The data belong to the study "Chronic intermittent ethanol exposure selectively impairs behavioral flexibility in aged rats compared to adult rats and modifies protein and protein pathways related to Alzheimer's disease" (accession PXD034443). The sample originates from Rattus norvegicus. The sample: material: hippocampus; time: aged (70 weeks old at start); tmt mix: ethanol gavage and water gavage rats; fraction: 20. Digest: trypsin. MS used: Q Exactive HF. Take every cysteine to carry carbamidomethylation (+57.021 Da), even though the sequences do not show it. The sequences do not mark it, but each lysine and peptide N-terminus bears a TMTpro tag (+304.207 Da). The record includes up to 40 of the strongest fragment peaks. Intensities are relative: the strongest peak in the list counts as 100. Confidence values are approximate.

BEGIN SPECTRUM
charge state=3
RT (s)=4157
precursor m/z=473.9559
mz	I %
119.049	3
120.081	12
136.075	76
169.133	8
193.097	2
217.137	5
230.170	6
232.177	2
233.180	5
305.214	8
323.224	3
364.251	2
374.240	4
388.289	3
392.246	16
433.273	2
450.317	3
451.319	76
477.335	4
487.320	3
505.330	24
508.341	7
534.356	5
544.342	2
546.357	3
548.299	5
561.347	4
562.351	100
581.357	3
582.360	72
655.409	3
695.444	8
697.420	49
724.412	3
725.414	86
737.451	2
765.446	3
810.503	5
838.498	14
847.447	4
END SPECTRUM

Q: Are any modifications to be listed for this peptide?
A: No modifications to list.

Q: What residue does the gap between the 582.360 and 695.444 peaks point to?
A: That is a gap of 113.084, so it matches leucine or isoleucine (L/I) (residue mass 113.084).

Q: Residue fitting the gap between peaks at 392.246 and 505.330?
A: The step is 113.084; leucine or isoleucine (L/I) has residue mass 113.084 and matches it.

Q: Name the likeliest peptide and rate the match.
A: SLGYLMK, probability 0.99

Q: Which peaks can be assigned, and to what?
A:
  136.075 immonium Y
  305.214 tag ion
  364.251 a1
  392.246 b1
  451.319 y1
  477.335 a2
  487.320 b2-H2O
  505.330 b2
  534.356 a3
  544.342 b3-H2O
  562.351 b3
  582.360 y2
  695.444 y3
  697.420 a4
  725.414 b4
  810.503 a5
  838.498 b5

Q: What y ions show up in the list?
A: y1, y2 and y3.

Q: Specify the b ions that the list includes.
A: b1, b2, b3, b4 and b5.